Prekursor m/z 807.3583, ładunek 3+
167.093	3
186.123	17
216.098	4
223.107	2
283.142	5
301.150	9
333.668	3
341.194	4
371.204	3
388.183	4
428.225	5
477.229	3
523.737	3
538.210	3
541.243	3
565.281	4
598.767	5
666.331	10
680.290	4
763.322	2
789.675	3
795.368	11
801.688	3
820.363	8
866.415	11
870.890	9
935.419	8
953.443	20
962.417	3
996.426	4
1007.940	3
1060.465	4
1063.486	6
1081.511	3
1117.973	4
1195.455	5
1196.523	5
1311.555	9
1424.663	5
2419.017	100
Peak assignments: 341.194: y2, 428.225: y3, 565.281: y4, 283.142: y4 2+, 666.331: y5, 333.668: y5 2+, 795.368: y6, 866.415: y7, 953.443: y8, 477.229: y8 2+, 1081.511: y9, 1196.523: y10, 598.767: y10 2+, 1311.555: y11, 1424.663: y12, 820.363: y14 2+, 870.890: y15 2+, 935.419: y16 2+, 1060.465: y18 2+, 1117.973: y19 2+, 186.123: b2, 301.150: b3, 388.183: b4, 680.290: b6, 996.426: b9, 1063.486: y9-H2O, 1007.940: y17-H2O 2+, 763.322: b7-H2O, 801.688: prec-NH3 3+, 216.098: internal SQ
Candidates: {"GKDSYETSQLDDQSAETHSH(+57.02)K": "65%", "other": "35%"}

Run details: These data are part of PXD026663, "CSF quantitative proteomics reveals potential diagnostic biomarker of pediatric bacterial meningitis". The analysed material came from Homo sapiens. Protein digestion was performed with trypsin. The measurements were made on Q Exactive. Note that fragments of known charge are reported as if singly charged.